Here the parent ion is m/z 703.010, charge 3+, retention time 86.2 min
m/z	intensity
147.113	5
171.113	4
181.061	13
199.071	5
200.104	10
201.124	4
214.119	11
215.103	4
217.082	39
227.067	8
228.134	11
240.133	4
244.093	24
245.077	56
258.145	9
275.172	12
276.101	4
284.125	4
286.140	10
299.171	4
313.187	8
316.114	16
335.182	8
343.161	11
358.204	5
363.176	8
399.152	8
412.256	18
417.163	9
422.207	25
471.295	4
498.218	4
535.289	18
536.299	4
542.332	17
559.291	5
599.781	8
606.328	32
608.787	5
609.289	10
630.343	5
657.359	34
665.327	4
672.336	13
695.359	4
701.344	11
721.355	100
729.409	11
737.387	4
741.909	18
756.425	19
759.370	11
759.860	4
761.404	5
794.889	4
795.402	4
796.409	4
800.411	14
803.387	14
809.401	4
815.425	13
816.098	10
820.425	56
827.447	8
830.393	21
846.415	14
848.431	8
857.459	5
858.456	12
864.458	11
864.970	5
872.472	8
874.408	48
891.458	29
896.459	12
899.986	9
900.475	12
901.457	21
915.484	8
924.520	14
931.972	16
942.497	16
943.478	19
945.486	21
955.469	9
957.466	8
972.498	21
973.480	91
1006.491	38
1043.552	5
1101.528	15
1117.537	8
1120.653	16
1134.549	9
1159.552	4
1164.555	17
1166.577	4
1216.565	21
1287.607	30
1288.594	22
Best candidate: DEATVRMAVQDAVDALM[Oxidation]QK - high
Modifications: oxidation on M17
Bonds covered: 16 of 18
Taxon: Homo sapiens
Observed mass: 2106.008 Da
Residues whose order the peaks leave open: D1-E2, M7-A8
Assignments:
- y1, 147.113
- internal-AV, 171.113
- internal-TV, 201.124
- internal-VD, 215.103
- a2, 217.082
- b2-H2O, 227.067
- internal-VQ, 228.134
- internal-QD, 244.093
- b2, 245.077
- y2-NH3, 258.145
- y2, 275.172
- internal-M[Oxidation]Q, 276.101
- internal-DAV, 286.140
- internal-AVQ, 299.171
- b3, 316.114
- internal-VQD, 343.161
- b4-H2O, 399.152
- b4, 417.163
- y3, 422.207
- y4-CH4SO, 471.295
- b5-H2O, 498.218
- y4, 535.289
- y5-CH4SO, 542.332
- b11-H2O(2+), 599.781
- y5, 606.328
- b11(2+), 608.787
- y6-CH4SO, 657.359
- b6, 672.336
- y6, 721.355
- y7-CH4SO, 756.425
- y14(2+), 796.409
- y7, 820.425
- a8, 846.415
- y16-CH4SO(2+), 864.458
- b8, 874.408
- y8, 891.458
- y16(2+), 896.459
- y17(2+), 931.972
- a9, 945.486
- b9-H2O, 955.469
- b9, 973.480
- y9, 1006.491
- b10, 1101.528
- y10-NH3, 1117.537
- y10, 1134.549
- b11, 1216.565
- b12, 1287.607

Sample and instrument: The sample material stems from Homo sapiens. The sample: strain: U2OS; treatment: untreated; time: 0 h; extract: His10-SUMO-2 conjugate purification (denaturing). The digest was prepared with trypsin. Spectra were acquired by HCD fragmentation.